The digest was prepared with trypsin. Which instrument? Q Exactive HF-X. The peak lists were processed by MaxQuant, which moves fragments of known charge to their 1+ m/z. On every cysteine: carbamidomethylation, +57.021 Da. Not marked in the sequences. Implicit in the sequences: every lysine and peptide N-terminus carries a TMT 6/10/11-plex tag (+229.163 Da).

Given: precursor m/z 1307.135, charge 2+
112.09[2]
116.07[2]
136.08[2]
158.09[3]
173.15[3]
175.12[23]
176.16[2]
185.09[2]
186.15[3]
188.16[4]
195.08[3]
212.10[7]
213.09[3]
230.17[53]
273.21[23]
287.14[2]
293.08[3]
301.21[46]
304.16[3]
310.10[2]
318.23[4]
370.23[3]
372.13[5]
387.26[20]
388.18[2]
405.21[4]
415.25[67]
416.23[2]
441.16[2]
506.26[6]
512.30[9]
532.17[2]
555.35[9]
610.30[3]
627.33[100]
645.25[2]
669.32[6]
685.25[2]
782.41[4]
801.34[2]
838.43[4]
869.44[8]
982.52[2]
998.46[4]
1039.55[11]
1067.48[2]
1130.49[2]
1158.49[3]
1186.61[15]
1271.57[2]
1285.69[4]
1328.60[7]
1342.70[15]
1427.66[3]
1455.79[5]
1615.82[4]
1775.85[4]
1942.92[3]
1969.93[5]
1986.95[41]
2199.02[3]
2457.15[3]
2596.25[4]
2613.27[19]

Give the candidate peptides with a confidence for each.
#1 ANPDPNCCLGVFGLSLYTTER [firm]

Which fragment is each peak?
b4 627.33 | b2 415.25 | tag ion 230.17 | b1 301.21 | y17 1986.95 | y1 175.12 | a1 273.21 | a2 387.26 | p 2613.27 | y10 1186.61 | y12 1342.70 | y9 1039.55 | b3 512.30 | y7 869.44 | b10 1328.60 | int NP 212.10 | y4 506.26 | y5 669.32 | int PNC 372.13 | y13 1455.79 | y17-NH3 1969.93 | y14 1615.82 | y3 405.21 | b7 998.46 | b6 838.43 | y6 782.41 | y15 1775.85 | y11 1285.69 | b11 1427.66 | y2 304.16 | b8 1158.49 | b4-NH3 610.30 | y19 2199.02 | int PD 213.09 | y1-NH3 158.09 | y8 982.52 | b9 1271.57 | y3-NH3 388.18 | int PNCC 532.17 | a8 1130.49 | imm Y 136.08 | int PNCCL 645.25 | imm R-NH3 112.09 | int PD-CO 185.09 | y2-NH3 287.14

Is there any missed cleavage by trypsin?
It has none.

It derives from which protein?
Transformer-2 protein homolog beta (TRA2B, P62995), residues 112 to 132.

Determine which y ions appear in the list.
y1, y2, y3, y4, y5, y6, y7, y8, y9, y10, y11, y12, y13, y14, y15, y17 and y19.

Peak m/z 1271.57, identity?
m/z 1271.57 corresponds to b9, i.e. the first 9 residues (ANPDPNCCL), charge 1+.